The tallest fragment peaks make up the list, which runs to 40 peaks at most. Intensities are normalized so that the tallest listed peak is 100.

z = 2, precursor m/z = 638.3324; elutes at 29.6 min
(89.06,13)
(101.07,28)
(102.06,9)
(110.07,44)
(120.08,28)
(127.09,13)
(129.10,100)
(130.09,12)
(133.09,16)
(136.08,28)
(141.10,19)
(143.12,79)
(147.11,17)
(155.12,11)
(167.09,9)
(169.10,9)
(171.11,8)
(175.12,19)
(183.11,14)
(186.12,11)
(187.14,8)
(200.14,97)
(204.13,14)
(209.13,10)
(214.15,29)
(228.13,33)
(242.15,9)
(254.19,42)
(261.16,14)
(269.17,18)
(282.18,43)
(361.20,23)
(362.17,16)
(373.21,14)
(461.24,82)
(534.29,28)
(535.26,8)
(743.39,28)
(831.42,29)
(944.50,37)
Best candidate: [+57.0215]-LAQGEYIAPEK - 40%
Peaks accounted for: 147.11 (y1); 373.21 (y3); 171.11 (b1); 242.15 (b2); 129.10 (y1-18); 130.09 (y1-17); 831.42 (y7-18); 143.12 (a1); 214.15 (a2); 282.18 (internal IAP); 101.07 (Q immonium); 102.06 (E immonium); 136.08 (Y immonium)

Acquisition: Runs compare knockout and wild-type samples across two acquisition batches. The later batch pairs liver and lung samples from individual knockout and wild-type animals; the earlier batch splits samples into H and L groups. Conditions of this sample: material: liver. enzyme=trypsin. Peptides were fragmented with HCD.